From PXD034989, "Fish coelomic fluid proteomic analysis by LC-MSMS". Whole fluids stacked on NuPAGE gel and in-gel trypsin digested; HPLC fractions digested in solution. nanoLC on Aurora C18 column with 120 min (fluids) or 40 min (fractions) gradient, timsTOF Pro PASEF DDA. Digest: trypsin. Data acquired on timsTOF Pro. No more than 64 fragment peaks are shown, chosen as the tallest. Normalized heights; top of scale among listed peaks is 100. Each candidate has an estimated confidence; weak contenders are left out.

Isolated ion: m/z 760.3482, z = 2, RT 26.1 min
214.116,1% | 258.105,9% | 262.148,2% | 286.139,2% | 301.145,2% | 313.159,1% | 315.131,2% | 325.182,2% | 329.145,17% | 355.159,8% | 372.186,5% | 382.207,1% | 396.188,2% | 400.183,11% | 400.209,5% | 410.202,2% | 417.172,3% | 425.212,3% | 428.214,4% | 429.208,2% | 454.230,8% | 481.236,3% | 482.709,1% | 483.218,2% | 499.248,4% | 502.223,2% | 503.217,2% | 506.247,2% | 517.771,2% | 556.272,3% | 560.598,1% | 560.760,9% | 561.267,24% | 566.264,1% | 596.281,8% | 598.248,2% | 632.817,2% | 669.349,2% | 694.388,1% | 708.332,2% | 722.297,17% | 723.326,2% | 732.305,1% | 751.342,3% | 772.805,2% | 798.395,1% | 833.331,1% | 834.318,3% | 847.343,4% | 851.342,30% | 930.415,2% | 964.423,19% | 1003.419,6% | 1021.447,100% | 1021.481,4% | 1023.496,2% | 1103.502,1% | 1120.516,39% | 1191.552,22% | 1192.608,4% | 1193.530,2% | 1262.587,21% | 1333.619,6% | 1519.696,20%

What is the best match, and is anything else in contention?
1. ADAAAVGIEC[+57.0215]HYSR 99%

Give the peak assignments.
214.12 = internal AAA, 258.11 = b3, 262.15 = y2, 329.15 = b4, 372.19 = a5, 400.18 = b5, 425.21 = y3, 481.24 = b6-18, 482.71 = y7^2, 499.25 = b6, 502.22 = y8-18^2, 556.27 = b7, 560.76 = y9^2, 596.28 = y10^2, 669.35 = b8, 722.30 = y5, 751.34 = precursor-18^2, 798.40 = b9, 833.33 = y6-18, 834.32 = y6-17, 851.34 = y6, 964.42 = y7, 1021.45 = y8, 1103.50 = y9-17, 1120.52 = y9, 1191.55 = y10, 1262.59 = y11, 1333.62 = y12, 1519.70 = precursor

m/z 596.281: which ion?
m/z 596.281 is identified as y10^2, representing the last 10 residues (AVGIECHYSR), charge 2+.

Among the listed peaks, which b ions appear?
b3, b4, b5, b6, b7, b8 and b9.

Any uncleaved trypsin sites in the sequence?
Missed cleavages: none.

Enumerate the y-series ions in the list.
y2, y3, y5, y6, y7, y8, y9, y10, y11 and y12.